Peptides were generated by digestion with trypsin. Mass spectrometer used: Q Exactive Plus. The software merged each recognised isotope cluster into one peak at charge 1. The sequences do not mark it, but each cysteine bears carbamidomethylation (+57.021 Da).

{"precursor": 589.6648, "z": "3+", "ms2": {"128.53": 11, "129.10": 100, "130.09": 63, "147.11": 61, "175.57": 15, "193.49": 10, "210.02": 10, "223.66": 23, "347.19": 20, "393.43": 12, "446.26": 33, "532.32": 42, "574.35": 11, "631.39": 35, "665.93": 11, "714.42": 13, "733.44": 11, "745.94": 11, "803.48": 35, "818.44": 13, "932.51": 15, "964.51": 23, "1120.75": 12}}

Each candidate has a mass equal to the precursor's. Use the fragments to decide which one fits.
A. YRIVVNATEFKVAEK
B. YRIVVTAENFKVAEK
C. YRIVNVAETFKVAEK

B. Match counts for b and y ions: 6 for A, 9 for B and 5 for C.

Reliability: firm
Identified fragments: y_1-H2O = 129.10; y_1-NH3 = 130.09; y_1 = 147.11; y_3 = 347.19; y_4 = 446.26; b_4 = 532.32; y_5 = 574.35; b_5 = 631.39; b_6-H2O = 714.42; b_7 = 803.48; y_7-NH3 = 818.44; b_8 = 932.51; y_8 = 964.51